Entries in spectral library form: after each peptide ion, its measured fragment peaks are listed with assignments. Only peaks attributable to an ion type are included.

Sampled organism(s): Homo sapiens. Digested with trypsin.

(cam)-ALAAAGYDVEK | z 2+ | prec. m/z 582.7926
214.151[15] = a2
242.153[2] = b2
276.149[3] = y2
313.183[26] = b3
375.218[9] = y3
384.221[15] = b4
472.240[3] = y4-18
490.248[17] = y4
653.311[9] = y5
710.333[35] = y6
781.366[34] = y7
852.407[48] = y8
905.427[3] = y9-18
923.441[100] = y9
1036.525[3] = y10
Assignment confidence: 85%

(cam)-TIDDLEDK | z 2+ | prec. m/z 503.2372
244.128[6] = y2-18
244.164[13] = a2
272.163[4] = b2
359.195[4] = a3
391.181[11] = y3
615.297[4] = b5
619.287[16] = y5
734.314[100] = y6
847.398[25] = y7
Assignment confidence: 85%

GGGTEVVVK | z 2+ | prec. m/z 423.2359
246.177[26] = y2
255.105[11] = b4-18
328.183[15] = internal EVV
328.699[7] = y6-18^2
330.163[13] = internal TEV
345.247[36] = y3
357.209[48] = y7-18^2
384.147[9] = b5-18
385.722[32] = y8-18^2
386.217[10] = y8-17^2
387.185[20] = internal GTEV
414.231[13] = precursor-18^2
427.255[6] = internal EVVV
444.314[57] = y4
483.215[25] = b6-18
555.347[32] = y5-18
572.301[9] = a7
573.358[100] = y5
582.288[17] = b7-18
600.294[8] = b7
674.402[50] = y6
713.420[12] = y7-18
731.424[52] = y7
Assignment confidence: 99%